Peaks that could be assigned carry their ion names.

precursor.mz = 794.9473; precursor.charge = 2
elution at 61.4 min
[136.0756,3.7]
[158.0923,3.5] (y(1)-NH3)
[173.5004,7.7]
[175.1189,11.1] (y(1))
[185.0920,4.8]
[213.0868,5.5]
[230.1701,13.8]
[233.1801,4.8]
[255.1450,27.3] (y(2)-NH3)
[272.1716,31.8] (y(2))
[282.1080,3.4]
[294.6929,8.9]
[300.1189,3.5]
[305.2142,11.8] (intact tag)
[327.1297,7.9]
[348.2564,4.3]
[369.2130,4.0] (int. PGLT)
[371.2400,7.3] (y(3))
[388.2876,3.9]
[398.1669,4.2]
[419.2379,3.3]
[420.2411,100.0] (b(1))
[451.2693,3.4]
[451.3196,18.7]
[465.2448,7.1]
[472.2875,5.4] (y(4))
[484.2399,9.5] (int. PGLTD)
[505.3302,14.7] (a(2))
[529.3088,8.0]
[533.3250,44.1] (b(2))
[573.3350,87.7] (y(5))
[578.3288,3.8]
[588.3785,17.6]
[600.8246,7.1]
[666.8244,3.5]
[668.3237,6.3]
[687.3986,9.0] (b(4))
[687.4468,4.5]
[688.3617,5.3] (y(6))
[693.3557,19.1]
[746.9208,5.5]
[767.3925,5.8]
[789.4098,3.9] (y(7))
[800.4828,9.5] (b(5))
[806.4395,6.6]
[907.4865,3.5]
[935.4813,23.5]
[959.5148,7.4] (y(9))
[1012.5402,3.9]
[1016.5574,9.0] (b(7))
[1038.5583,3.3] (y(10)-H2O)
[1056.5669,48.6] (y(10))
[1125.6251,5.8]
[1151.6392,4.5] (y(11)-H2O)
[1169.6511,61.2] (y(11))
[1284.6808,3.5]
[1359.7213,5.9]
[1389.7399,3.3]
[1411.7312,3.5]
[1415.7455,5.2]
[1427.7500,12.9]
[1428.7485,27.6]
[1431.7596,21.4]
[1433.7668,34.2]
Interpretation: [TMTpro]-DIPGLTDTTVPR
Confidence: 0.99
Calculated mass: 1587.8793 Da
Error: +0.5 ppm
Measured neutral mass: 1587.880 Da
Order taken from the database: none

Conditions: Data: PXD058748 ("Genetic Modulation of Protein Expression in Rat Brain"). organism=Rattus norvegicus. Sample details: material: whole brain. The digest was prepared with trypsin. The fragmentation method was HCD, and the measurements were made on Orbitrap Fusion.